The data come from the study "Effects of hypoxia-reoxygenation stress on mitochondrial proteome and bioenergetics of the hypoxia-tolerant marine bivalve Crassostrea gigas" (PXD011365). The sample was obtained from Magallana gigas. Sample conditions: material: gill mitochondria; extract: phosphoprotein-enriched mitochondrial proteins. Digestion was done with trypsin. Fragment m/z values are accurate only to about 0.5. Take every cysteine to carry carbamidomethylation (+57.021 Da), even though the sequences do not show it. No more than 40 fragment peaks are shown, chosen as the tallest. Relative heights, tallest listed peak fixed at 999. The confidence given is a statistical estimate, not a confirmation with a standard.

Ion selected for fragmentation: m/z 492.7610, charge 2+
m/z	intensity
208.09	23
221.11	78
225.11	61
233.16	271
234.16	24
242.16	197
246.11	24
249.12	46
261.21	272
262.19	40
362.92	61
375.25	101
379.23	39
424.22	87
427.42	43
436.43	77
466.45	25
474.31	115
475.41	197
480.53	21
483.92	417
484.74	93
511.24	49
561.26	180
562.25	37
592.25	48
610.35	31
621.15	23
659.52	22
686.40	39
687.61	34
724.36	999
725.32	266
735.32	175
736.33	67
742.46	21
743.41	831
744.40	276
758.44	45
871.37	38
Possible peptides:
1. LFYSVEAR (0.99)
Monoisotopic mass: 983.5076 Da
Mass error: -0.2 ppm
Intensity explained: 53%
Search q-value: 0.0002
Measured neutral mass: 983.507 Da
Residues whose order the peaks leave open: A7-R8
Matched peaks:
233.16 → a2+
246.11 → y2+
261.21 → b2+
375.25 → y3+
424.22 → b3+
474.31 → y4+
483.92 → precursor-H2O++
511.24 → b4+
561.26 → y5+
562.25 → y5+ isotope
592.25 → b5-H2O+
610.35 → b5+
724.36 → y6+
725.32 → y6+ isotope
871.37 → y7+